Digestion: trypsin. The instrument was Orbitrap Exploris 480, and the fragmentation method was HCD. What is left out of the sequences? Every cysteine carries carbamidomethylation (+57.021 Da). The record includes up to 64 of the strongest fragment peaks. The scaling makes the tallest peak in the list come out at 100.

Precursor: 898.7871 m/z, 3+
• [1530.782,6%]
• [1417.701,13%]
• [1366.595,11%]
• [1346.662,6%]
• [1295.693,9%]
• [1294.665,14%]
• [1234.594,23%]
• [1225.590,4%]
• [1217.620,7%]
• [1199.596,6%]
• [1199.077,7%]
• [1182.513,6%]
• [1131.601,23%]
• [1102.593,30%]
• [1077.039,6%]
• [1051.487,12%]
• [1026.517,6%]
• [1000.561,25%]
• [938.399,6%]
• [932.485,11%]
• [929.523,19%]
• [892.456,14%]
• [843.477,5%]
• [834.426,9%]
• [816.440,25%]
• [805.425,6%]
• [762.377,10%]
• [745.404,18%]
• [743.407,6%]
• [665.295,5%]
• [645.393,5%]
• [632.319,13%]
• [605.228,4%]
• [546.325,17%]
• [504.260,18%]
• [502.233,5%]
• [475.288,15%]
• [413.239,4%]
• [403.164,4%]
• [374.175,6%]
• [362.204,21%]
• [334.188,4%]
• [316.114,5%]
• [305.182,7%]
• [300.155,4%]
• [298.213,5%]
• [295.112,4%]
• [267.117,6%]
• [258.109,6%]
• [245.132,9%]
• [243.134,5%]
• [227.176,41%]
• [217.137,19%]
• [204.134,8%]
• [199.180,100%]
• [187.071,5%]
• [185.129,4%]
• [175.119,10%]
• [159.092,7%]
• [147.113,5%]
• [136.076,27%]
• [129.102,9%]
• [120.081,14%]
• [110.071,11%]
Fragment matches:
147.113 → y1
204.134 → y2
305.182 → y3
362.204 → y4
475.288 → y5
546.325 → y6
645.393 → y7
805.425 → y8
892.456 → y9
1102.593 → y11
1217.620 → y12
1346.662 → y13
1417.701 → y14
1530.782 → y15
834.426 → y16^2
932.485 → y18^2
1026.517 → y20^2
1077.039 → y21^2
1199.077 → y23^2
1234.594 → y24^2
227.176 → b2
298.213 → b3
413.239 → b4
129.102 → y1-H2O
1225.590 → y24-H2O^2
199.180 → a2
185.129 → int(IA)
187.071 → int(AD)
300.155 → int(IAD)
316.114 → int(ADE)
334.188 → int(PVH)
110.071 → imm H
Ranked matches: {"LIADETGMPVHLAEDPLSCVALGTGK": 0.99}
Formula: C116H192N30O39S2
Calculated monoisotopic mass: 2693.3404 Da
Precursor error: -0.4 ppm
Share of listed intensity explained: 54%
Bond coverage: 21 of 25
Order taken from the database: G7-M8, P9-V10, P16-L17